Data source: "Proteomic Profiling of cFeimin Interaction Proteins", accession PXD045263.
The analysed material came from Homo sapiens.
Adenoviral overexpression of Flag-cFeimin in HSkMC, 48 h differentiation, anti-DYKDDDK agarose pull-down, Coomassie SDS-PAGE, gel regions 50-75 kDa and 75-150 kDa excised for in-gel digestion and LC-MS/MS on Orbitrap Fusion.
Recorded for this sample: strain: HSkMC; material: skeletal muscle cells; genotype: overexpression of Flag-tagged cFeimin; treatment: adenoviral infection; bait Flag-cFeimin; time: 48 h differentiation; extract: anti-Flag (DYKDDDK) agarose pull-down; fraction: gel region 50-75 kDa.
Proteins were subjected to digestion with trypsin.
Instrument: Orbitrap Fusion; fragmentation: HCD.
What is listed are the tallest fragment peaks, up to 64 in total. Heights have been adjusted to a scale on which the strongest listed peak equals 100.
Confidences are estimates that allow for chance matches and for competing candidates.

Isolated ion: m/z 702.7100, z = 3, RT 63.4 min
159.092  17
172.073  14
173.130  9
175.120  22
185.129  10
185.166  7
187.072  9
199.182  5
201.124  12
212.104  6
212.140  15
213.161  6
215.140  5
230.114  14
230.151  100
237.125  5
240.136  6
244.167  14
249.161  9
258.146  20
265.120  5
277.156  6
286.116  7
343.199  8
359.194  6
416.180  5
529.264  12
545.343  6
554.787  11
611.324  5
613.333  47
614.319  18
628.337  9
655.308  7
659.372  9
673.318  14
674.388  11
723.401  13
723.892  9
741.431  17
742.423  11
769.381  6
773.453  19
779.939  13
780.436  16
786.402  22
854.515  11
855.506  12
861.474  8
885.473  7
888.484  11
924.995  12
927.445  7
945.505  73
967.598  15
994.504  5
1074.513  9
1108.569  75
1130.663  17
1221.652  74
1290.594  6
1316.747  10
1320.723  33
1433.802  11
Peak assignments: 230.151 a3, 1108.569 y9, 1221.652 y10, 945.505 y8, 1320.723 y11, 786.402 b7, 175.120 y1, 258.146 b3, 773.453 y6, 230.114 int TQ, 673.318 b6, 529.264 int E(+57.02)TQL, 201.124 b2, 924.995 y15(2+), 1433.802 y12, 674.388 y5, 888.484 y7, 554.787 y9(2+), 173.130 a2, 249.161 int LY-28, 343.199 int TQL, 885.473 b8, 185.166 int LV-28, 655.308 b6-18, 277.156 int LY, 240.136 b3-18, 769.381 b7-17, 212.104 int TQ-18, 213.161 int LV, 545.343 y4, 611.324 y10(2+), 416.180 int E(+57.02)TQ
Ranked matches:
* SLGE(+57.02)TQLVLYGDVEELKR (0.50)
* (+57.02)-SLGETQLVLYGDVEELKR (0.15)
* something unlisted (0.35)
The fragments leave the site open.